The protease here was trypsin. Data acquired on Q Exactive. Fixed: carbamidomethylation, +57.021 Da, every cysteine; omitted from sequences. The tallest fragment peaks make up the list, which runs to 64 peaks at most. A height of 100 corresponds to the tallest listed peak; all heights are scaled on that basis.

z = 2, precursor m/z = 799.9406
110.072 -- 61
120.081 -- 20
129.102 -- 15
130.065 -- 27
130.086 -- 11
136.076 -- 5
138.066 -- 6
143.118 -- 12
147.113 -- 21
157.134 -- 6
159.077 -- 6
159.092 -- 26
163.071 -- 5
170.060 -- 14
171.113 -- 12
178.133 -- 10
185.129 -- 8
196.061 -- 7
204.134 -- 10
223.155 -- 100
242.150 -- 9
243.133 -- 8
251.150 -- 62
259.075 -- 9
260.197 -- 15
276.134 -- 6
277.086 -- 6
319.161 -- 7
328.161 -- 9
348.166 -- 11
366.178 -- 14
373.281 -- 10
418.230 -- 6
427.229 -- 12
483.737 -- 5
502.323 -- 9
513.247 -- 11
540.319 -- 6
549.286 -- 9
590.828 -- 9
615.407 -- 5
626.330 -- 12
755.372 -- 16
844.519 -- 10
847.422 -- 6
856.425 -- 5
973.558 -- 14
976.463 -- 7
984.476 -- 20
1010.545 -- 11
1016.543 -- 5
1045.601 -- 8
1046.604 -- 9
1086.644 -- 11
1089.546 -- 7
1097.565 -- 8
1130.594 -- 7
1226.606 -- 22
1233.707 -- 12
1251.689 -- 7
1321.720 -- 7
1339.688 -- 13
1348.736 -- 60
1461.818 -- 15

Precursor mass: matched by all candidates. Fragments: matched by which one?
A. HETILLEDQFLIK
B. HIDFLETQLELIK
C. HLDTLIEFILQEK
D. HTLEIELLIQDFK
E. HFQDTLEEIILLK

(B)
Ion matches (b and y): 6 for A, 22 for B, 6 for C, 2 for D and 6 for E.

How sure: confident
Fragment annotation: {"147.11": "y1", "260.20": "y2", "373.28": "y3", "502.32": "y4", "615.41": "y5", "844.52": "y7", "973.56": "y8", "1086.64": "y9", "1233.71": "y10", "1348.74": "y11", "1461.82": "y12", "251.15": "b2", "366.18": "b3", "513.25": "b4", "626.33": "b5", "755.37": "b6", "856.43": "b7", "984.48": "b8", "1097.57": "b9", "549.29": "b9^2", "1226.61": "b10", "1339.69": "b11", "129.10": "y1-H2O", "130.09": "y1-NH3", "348.17": "b3-H2O", "483.74": "b8-H2O^2", "223.16": "a2", "242.15": "internal-QL", "243.13": "internal-LE", "110.07": "immonium H", "120.08": "immonium F"}